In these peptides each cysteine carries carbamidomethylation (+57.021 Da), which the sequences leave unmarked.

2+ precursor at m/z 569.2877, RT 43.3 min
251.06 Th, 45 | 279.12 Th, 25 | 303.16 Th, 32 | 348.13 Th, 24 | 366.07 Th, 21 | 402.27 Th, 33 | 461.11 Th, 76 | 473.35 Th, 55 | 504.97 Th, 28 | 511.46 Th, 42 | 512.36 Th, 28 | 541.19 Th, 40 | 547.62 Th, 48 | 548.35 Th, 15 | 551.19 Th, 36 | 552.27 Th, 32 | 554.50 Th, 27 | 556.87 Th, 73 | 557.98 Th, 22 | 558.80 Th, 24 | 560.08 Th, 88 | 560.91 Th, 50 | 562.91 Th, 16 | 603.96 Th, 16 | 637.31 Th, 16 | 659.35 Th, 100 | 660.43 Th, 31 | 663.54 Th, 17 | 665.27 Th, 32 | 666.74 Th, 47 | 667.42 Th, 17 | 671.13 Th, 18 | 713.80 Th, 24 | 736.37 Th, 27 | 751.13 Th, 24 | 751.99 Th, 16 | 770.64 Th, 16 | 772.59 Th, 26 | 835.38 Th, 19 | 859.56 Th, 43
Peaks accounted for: 303.16 = y2, 402.27 = y3, 473.35 = y4, 659.35 = y5, 772.59 = y6, 859.56 = y7, 279.12 = b2, 366.07 = b3, 665.27 = b5, 736.37 = b6, 835.38 = b7, 348.13 = b3-H2O, 251.06 = a2, 637.31 = a5, 560.08 = p-H2O^2, 660.43 = y5 iso1
Plausible peptides:
  DYSLWAVQR: very strong
Elemental formula: C52H76N14O15
Monoisotopic mass: 1136.5615 Da
Precursor mass error: -0.5 ppm
Intensity explained: 45%
Bond coverage: 6 of 8
From protein: Uncharacterized protein (Tb08.5H5.160, Q57UK9)
Position in protein: 225-233
Organism: Trypanosoma brucei
Stretches of unproven order: D1-Y2, Q8-R9

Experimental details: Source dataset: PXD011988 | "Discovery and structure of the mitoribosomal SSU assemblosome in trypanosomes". The material is from Trypanosoma brucei brucei TREU927. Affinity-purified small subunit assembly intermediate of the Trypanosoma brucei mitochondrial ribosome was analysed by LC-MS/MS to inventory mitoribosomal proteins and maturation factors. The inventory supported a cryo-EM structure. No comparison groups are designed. Reduction (TCEP), alkylation (iodoacetamide), Lys-C and trypsin digestion, Sep-Pak tC18 cleanup; LC-MS/MS on LTQ Orbitrap Elite, 120,000 resolution MS1, ion trap fragmentation. Conditions of this sample: strain: TREU927; material: affinity-purified mitoribosomal small subunit assembly intermediate. Proteolysis: trypsin. Instrument | LTQ Orbitrap Elite. Fragment tolerance: 0.5 m/z.